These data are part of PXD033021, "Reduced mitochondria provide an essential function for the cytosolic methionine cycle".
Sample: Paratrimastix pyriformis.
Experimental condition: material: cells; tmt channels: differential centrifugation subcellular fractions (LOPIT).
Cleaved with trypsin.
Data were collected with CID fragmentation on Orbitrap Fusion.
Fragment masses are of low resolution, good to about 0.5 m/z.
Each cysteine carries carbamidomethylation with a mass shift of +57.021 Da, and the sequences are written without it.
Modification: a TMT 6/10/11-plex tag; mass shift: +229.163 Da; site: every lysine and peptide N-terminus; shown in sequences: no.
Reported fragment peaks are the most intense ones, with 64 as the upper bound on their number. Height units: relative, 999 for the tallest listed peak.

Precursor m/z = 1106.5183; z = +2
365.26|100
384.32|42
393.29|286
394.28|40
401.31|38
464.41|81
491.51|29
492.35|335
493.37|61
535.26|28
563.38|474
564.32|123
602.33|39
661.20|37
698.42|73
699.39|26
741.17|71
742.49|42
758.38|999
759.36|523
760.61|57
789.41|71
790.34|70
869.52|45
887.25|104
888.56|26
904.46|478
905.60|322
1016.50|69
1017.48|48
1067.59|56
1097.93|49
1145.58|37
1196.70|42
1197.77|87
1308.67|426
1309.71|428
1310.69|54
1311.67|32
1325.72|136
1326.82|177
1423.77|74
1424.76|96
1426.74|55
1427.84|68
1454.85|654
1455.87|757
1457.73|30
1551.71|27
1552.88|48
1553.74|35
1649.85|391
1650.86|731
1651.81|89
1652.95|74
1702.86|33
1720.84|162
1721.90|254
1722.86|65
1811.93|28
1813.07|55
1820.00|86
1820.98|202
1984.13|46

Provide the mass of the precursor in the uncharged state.
Using (m/z − 1.00728) × 2, the mass is 2211.022 Da.

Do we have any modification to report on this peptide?
No.

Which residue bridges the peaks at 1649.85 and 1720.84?
A difference of 70.99 is observed; it matches alanine (A), residue mass 71.04.

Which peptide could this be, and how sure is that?
YVAPEDYEEEPPYPER
ID confidence: near certain

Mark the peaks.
{"y3": 401.31, "y5": 661.20, "y6": 758.38, "y7": 887.25, "y8": 1016.50, "y9": 1145.58, "y10": 1308.67, "y11": 1423.77, "y12": 1552.88, "y13": 1649.85, "y14": 1720.84, "y15": 1820.00, "b1": 393.29, "b2": 492.35, "b3": 563.38, "b5": 789.41, "b6": 904.46, "b7": 1067.59, "b8": 1196.70, "b9": 1325.72, "b10": 1454.85, "b11": 1551.71, "b13": 1811.93, "y3-NH3": 384.32, "y7-H2O": 869.52, "y14-H2O": 1702.86, "a1": 365.26, "a2": 464.41, "a3": 535.26, "a10": 1426.74, "b1 isotope": 394.28, "b2 isotope": 493.37, "y6 isotope": 759.36, "b6 isotope": 905.60, "y8 isotope": 1017.48, "y10 isotope": 1309.71, "y12 isotope": 1553.74}

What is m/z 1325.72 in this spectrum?
You are looking at b9 at m/z 1325.72, which corresponds to the first 9 residues (YVAPEDYEE), charge 1+.

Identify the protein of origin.
PH domain-containing protein (PAPYR_4931, A0ABQ8UIS6), residues 412 to 427.

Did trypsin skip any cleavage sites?
The peptide contains none.